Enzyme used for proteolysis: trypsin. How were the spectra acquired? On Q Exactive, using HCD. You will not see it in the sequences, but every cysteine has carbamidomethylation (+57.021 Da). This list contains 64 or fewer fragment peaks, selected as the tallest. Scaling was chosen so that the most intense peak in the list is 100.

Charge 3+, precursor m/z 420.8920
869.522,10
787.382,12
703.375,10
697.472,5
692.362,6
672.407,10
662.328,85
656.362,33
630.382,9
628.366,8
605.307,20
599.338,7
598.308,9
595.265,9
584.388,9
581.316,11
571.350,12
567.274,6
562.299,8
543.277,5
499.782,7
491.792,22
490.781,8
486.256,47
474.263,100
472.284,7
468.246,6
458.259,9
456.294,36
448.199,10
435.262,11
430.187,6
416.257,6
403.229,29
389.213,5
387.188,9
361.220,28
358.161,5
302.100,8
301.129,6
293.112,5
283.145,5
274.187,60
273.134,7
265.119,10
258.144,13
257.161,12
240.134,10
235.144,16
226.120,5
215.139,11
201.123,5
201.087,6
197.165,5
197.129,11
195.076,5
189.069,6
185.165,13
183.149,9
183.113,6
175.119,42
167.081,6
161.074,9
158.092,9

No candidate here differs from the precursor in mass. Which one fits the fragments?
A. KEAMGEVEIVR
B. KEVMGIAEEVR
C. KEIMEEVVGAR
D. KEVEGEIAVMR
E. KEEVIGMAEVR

Option E. The matched b and y ions number 3 for A, 4 for B, 2 for C, 4 for D and 11 for E.

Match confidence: 0.99
Ion assignments: 175.119 = y1 +R; 274.187 = y2 +V; 403.229 = y3 +E; 474.263 = y4 +A; 605.307 = y5 +M; 662.328 = y6 +G; 258.144 = b2 +KE; 387.188 = b3 +E; 486.256 = b4 +V; 599.338 = b5 +I; 656.362 = b6 +G; 158.092 = y1-NH3; 257.161 = y2-NH3; 240.134 = b2-H2O; 468.246 = b4-H2O; 458.259 = a4; 628.366 = a6; 161.074 = internal GM-CO; 189.069 = internal GM; 201.087 = internal AE; 358.161 = internal EEV